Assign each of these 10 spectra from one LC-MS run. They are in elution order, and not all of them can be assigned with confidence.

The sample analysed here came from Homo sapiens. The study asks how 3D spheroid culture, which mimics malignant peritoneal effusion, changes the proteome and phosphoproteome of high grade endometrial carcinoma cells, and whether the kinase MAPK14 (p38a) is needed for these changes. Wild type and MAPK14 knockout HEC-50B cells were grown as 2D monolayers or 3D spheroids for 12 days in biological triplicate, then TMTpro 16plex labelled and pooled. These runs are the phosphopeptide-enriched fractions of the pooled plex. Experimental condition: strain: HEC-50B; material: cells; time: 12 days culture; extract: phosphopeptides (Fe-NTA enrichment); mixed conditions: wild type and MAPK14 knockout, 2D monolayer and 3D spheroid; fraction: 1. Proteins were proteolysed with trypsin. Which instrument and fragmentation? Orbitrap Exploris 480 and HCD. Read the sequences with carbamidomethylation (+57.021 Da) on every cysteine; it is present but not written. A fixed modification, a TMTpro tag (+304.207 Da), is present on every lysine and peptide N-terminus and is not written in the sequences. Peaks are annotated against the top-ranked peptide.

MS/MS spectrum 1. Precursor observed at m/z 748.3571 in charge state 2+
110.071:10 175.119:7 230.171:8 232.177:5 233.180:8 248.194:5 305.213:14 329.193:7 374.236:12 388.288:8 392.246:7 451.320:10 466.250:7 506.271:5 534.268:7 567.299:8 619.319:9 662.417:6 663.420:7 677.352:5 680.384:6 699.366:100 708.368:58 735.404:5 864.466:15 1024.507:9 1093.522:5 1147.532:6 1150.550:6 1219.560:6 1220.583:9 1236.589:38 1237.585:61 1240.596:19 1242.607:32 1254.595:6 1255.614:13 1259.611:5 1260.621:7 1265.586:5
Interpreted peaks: 175.119 y1 +R, 329.193 y3 +GP, 466.250 y4 +H, 567.299 y5 +T, 680.384 y6 +I, 864.466 y8 +PS, 1024.507 y9 +C, 534.268 b2-H3PO4, 699.366 precursor-H3PO4²⁺, 110.071 H immonium, 305.213 intact tag
Likeliest peptide: S[Phospho]CPSITHGPR - confident, 99%
PTMs: phosphorylation on S1 | Calculated monoisotopic mass: 1494.6975 Da | Matched intensity: 34% | Bonds covered: 7 of 9 | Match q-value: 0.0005 | From protein: FERM domain-containing protein 5 (FRMD5, Q7Z6J6) | Neutral mass: 1494.700 Da

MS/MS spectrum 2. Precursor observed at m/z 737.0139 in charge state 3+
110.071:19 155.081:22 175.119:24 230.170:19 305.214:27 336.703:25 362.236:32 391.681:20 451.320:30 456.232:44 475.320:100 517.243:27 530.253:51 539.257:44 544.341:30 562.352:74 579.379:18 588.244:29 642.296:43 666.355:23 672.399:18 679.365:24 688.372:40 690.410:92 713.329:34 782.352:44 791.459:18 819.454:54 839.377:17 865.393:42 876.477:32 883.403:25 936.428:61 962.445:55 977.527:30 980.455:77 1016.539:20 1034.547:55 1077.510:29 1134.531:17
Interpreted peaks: 175.119 y1 +R, 456.232 y4 +GHS, 642.296 y6 +GE, 713.329 y7 +A, 588.244 y11²⁺, 362.236 b1 +G, 475.320 b2 +L, 562.352 b3 +S, 690.410 b4 +Q, 819.454 b5 +E, 876.477 b6 +G, 977.527 b7 +T, 1034.547 b8 +G, 782.352 y8-H3PO4, 391.681 y8-H3PO4²⁺, 883.403 y9-H3PO4, 980.455 y10-H3PO4, 1077.510 y11-H3PO4, 539.257 y11-H3PO4²⁺, 1134.531 y12-H3PO4, 544.341 b3-H2O, 672.399 b4-H2O, 1016.539 b8-H2O, 791.459 a5, 155.081 int. GP, 110.071 H immonium, 305.214 intact tag
Likeliest peptide: GLSQEGTGPPTS[Phospho]AGEGHSR - confident, 98%
PTMs: phosphorylation on S12 | Calculated monoisotopic mass: 2208.0133 Da | Matched intensity: 71% | Bonds covered: 12 of 18 | From protein: E3 ubiquitin-protein ligase RNF213 (RNF213, Q63HN8) | Neutral mass: 2208.020 Da

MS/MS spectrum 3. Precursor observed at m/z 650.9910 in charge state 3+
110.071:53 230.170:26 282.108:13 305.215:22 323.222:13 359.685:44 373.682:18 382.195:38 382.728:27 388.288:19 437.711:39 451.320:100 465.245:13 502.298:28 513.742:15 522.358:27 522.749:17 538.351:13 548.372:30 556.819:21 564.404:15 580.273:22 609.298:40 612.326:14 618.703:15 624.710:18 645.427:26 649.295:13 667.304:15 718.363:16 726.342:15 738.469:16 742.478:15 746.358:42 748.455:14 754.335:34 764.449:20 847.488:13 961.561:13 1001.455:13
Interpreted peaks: 451.320 y1 +K, 564.404 y2 +L, 738.469 y4 +SS, 609.298 b3 +SCG, 746.358 b4 +H, 373.682 b4²⁺, 437.711 b5²⁺ +Q, 522.749 b7-H3PO4²⁺, 718.363 a4, 110.071 H immonium, 305.215 intact tag
Likeliest peptide: SCGHQTS[Phospho]ASSLK - possible, 60% or SCGHQT[Phospho]SASSLK - possible, 40%
The doubt is over which residue is modified.
From protein: Ras-related GTP-binding protein C (RRAGC, Q9HB90) | Neutral mass: 1949.951 Da

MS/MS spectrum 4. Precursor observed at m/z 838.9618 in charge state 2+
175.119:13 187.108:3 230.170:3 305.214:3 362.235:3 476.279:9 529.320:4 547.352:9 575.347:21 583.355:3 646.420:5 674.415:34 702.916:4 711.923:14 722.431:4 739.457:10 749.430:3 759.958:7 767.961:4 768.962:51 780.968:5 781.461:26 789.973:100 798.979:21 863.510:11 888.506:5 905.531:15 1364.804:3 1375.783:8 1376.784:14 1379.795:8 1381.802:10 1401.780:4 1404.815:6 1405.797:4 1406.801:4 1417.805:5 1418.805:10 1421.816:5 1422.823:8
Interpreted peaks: 175.119 y1 +R, 529.320 y4 +PTR, 739.457 y6 +PL, 362.235 b1 +G, 476.279 b2 +N, 575.347 b3 +V, 674.415 b4 +V, 722.431 y6-NH3, 905.531 y8-H3PO4, 1404.815 b11-H3PO4, 702.916 b11-H3PO4²⁺, 547.352 a3, 646.420 a4, 789.973 precursor-H3PO4²⁺, 305.214 intact tag
Likeliest peptide: GNVVPS[Phospho]PLPTRR - confident, 99%
PTMs: phosphorylation on S6 | Calculated monoisotopic mass: 1675.9095 Da | Matched intensity: 50% | Bonds covered: 7 of 11 | From protein: Calcium-regulated heat-stable protein 1 (CARHSP1, Q9Y2V2) | Neutral mass: 1675.909 Da

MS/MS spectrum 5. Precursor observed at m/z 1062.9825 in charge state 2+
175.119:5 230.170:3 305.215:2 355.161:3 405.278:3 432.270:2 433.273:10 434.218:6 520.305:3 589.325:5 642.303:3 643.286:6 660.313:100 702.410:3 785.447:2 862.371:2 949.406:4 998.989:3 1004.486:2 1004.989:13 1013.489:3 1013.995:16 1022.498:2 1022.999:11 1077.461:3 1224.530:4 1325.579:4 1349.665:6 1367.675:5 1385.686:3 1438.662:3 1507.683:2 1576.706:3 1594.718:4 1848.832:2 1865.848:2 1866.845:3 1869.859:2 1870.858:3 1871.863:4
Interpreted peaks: 175.119 y1 +R, 434.218 y3 +QM, 660.313 y5 +PE, 862.371 y7 +SD, 949.406 y8 +S, 1077.461 y9 +Q, 1224.530 y10 +F, 1325.579 y11 +T, 1438.662 y12 +L, 433.273 b1 +Q, 520.305 b2 +S, 642.303 y5-H2O, 643.286 y5-NH3, 1507.683 y13-H3PO4, 1594.718 y14-H3PO4, 589.325 b3-H3PO4, 702.410 b4-H3PO4, 1367.675 b10-H3PO4, 405.278 a1, 1013.995 precursor-H3PO4²⁺, 355.161 int. PEQ, 305.215 intact tag
Likeliest peptide: QSS[Phospho]LTFQSSDPEQMR - confident, 98%
PTMs: phosphorylation on S3 | Calculated monoisotopic mass: 2123.9519 Da | Matched intensity: 74% | Bonds covered: 11 of 14 | From protein: Cordon-bleu protein-like 1 (COBLL1, Q53SF7) | Neutral mass: 2123.950 Da

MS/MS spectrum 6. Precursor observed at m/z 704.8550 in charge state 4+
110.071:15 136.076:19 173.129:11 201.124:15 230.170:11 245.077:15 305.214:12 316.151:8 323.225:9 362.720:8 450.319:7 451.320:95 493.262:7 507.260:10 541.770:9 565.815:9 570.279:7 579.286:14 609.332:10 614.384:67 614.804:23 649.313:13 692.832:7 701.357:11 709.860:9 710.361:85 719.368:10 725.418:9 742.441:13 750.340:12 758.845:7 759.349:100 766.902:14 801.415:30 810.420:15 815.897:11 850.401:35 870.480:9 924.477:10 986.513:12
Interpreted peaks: 451.320 y1 +K, 614.384 y2 +Y, 742.441 y3 +Q, 986.513 y5 +DE, 507.260 b6²⁺, 579.286 b8²⁺ +SG, 614.804 b9²⁺ +A, 759.349 b12²⁺ +SSD, 815.897 b13²⁺ +I, 725.418 y3-NH3, 541.770 b7-H2O²⁺, 570.279 b8-H2O²⁺, 565.815 b9-H3PO4²⁺, 609.332 b10-H3PO4²⁺, 649.313 b10-H2O²⁺, 692.832 b11-H2O²⁺, 710.361 b12-H3PO4²⁺, 750.340 b12-H2O²⁺, 766.902 b13-H3PO4²⁺, 810.420 b14-H3PO4²⁺, 850.401 b14-H2O²⁺, 924.477 b16-H3PO4²⁺, 173.129 int. IS-CO, 201.124 int. IS, 245.077 int. DE, 316.151 int. SDI, 136.076 Y immonium, 305.214 intact tag
Likeliest peptide: RTGS[Phospho]NISGASSDISLDEQYK - likely, 65% or RTGSNIS[Phospho]GASSDISLDEQYK - unlikely, 20% or RT[Phospho]GSNISGASSDISLDEQYK - unlikely, 15%
The doubt is over which residue is modified.
From protein: Oxysterol-binding protein 1 (OSBP, P22059) | Neutral mass: 2815.391 Da

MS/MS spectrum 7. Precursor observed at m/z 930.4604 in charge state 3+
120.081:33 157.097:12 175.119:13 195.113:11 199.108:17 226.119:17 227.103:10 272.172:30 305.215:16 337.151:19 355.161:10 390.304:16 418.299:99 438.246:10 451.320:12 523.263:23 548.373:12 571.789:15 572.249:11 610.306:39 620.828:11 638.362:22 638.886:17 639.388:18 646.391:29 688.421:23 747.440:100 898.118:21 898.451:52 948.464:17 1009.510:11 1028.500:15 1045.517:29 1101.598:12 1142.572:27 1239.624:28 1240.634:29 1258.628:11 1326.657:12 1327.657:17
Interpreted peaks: 175.119 y1 +R, 610.306 y5, 572.249 y10²⁺, 418.299 b1 +I, 646.391 b3 +PM, 747.440 b4 +T, 948.464 y9-H3PO4, 1045.517 y10-H3PO4, 523.263 y10-H3PO4²⁺, 1142.572 y11-H3PO4, 571.789 y11-H3PO4²⁺, 1239.624 y12-H3PO4, 1326.657 y13-H3PO4, 1101.598 b8-H2O, 390.304 a1, 195.113 int. PP, 199.108 int. TP, 120.081 F immonium, 305.215 intact tag, 1240.634 y12-H3PO4+i, 1327.657 y13-H3PO4+i
Likeliest peptide: IPMTPTSSFVSPPPPTAS[Phospho]PHSNR - likely, 80% or IPMTPTSSFVSPPPPT[Phospho]ASPHSNR - unlikely, 5%
The doubt is over which residue is modified.
From protein: Interferon regulatory factor 2-binding protein 2 (IRF2BP2, Q7Z5L9) | Neutral mass: 2788.359 Da

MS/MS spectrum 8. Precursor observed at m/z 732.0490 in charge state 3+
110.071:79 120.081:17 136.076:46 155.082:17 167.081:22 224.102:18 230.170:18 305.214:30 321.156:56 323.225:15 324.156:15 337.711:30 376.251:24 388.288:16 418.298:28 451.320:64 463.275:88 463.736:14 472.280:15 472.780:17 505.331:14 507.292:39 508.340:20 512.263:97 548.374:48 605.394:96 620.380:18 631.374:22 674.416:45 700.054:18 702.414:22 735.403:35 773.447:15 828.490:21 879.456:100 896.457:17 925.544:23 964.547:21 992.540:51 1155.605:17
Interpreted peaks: 451.320 y1 +K, 548.374 y2 +P, 418.298 b1 +I, 505.331 b2 +S, 674.416 y4-H3PO4, 337.711 y4-H3PO4²⁺, 305.214 intact tag
Likeliest peptide: ISM[Oxidation]QDVDLSLGS[Phospho]PK - probable, 90%
PTMs: oxidation on M3 and phosphorylation on S12 | Calculated monoisotopic mass: 2193.1249 Da | Matched intensity: 19% | Bonds covered: 4 of 13 | From protein: Neuroblast differentiation-associated protein AHNAK (AHNAK, Q09666) | Neutral mass: 2193.125 Da

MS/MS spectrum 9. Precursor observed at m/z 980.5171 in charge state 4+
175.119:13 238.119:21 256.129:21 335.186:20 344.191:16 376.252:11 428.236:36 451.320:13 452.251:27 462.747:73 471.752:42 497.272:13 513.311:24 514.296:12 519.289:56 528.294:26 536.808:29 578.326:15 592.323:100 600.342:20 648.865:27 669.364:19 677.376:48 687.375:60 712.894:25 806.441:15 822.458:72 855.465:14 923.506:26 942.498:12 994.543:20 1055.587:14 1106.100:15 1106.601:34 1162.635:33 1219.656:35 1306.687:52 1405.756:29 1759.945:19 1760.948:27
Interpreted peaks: 175.119 y1 +R, 822.458 y7, 923.506 y8 +T, 994.543 y9 +A, 1162.635 y11 +PA, 1219.656 y12 +G, 1306.687 y13 +S, 1405.756 y14 +V, 1759.945 y18, 376.252 b1 +A, 513.311 b2 +H, 600.342 b3 +S, 687.375 b4 +S, 344.191 b4²⁺, 855.465 b6 +PA, 428.236 b6²⁺, 942.498 b7 +S, 471.752 b7²⁺, 1055.587 b8 +L, 528.294 b8²⁺, 592.323 b9²⁺ +Q, 648.865 b10²⁺ +L, 677.376 b11²⁺ +G, 712.894 b12²⁺ +A, 1106.100 y23-H3PO4²⁺, 669.364 b4-H2O, 335.186 b4-H2O²⁺, 462.747 b7-H2O²⁺, 519.289 b8-H2O²⁺, 238.119 int. SPA-H2O, 256.129 int. SPA, 497.272 int. PASLQ, 1106.601 y23-H3PO4²⁺+i, 1760.948 y18+i
Likeliest peptide: AHSSPASLQLGAVSPGTLT[Phospho]PTGVVSGPAATPTAQHLR - possible, 55% or AHSSPASLQLGAVS[Phospho]PGTLTPTGVVSGPAATPTAQHLR - unlikely, 30% or AHSSPASLQLGAVSPGT[Phospho]LTPTGVVSGPAATPTAQHLR - unlikely, 15%
The doubt is over which residue is modified.
From protein: Transcriptional coactivator YAP1 (YAP1, P46937) | Neutral mass: 3918.039 Da

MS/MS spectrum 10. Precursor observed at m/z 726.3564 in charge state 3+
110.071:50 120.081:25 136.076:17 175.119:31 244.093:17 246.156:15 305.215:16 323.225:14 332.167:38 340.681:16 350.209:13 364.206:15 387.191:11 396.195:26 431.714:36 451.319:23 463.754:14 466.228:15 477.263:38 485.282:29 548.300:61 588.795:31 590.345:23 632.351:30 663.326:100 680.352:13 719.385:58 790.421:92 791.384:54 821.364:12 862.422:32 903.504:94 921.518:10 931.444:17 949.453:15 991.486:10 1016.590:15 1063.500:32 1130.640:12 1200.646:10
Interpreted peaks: 175.119 y1 +R, 246.156 y2 +A, 477.263 b2 +GD, 548.300 b3 +A, 663.326 b4 +D, 791.384 b5 +Q, 862.422 b6 +A, 949.453 b7 +S, 1063.500 b8 +N, 485.282 y5-H3PO4, 632.351 y6-H3PO4, 719.385 y7-H3PO4, 790.421 y8-H3PO4, 903.504 y9-H3PO4, 1016.590 y10-H3PO4, 1130.640 y11-H3PO4, 931.444 b7-H2O, 244.093 int. DQ, 120.081 F immonium, 305.215 intact tag
Likeliest peptide: GDADQASNILASFGLS[Phospho]AR - confident, 99%
PTMs: phosphorylation on S16 | Calculated monoisotopic mass: 2176.0486 Da | Matched intensity: 66% | Bonds covered: 9 of 17 | From protein: Matrin-3 (MATR3, P43243) | Neutral mass: 2176.047 Da